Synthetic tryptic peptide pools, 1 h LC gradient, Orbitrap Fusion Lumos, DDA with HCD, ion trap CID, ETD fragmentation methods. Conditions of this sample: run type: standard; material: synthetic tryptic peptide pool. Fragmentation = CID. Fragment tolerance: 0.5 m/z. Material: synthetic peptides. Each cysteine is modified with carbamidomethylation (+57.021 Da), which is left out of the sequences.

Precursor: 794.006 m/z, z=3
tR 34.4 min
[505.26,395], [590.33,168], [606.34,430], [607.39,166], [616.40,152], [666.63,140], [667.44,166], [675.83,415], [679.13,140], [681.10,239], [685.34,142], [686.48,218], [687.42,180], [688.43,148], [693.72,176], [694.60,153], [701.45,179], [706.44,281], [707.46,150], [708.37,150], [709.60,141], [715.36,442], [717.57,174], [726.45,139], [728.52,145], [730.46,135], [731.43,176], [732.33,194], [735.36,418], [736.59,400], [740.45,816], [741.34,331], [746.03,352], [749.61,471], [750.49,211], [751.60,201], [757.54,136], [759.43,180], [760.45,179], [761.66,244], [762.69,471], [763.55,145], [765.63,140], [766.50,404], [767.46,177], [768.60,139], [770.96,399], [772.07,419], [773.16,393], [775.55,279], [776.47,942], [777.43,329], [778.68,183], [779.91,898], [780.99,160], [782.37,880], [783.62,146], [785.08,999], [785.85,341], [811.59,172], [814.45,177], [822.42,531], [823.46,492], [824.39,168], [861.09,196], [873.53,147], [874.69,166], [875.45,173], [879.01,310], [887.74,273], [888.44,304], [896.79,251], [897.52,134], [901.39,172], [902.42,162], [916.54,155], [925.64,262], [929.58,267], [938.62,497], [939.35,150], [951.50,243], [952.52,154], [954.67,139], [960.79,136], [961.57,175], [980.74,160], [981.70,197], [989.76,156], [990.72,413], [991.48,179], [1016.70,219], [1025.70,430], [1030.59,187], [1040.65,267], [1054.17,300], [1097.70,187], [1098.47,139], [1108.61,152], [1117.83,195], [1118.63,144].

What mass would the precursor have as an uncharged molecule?
From (m/z − 1.00728) × 3 we get 2378.996 Da.

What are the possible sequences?
1) GSWAETGHPDDEFESETPNFK (prob. 99%)

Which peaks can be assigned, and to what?
y4: 505.26
y5: 606.34
y6: 735.36
y7: 822.42
y8: 951.50
y16²⁺: 925.64
y18²⁺: 1025.70
b13²⁺: 715.36
b14²⁺: 779.91
b17²⁺: 938.62
y5 iso1: 607.39
y8 iso1: 952.52

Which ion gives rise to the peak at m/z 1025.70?
The ion observed at m/z 1025.70 is y18²⁺. It represents the last 18 residues (AETGHPDDEFESETPNFK), charge 2+.

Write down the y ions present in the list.
y4, y5, y6, y7, y8, y16 and y18.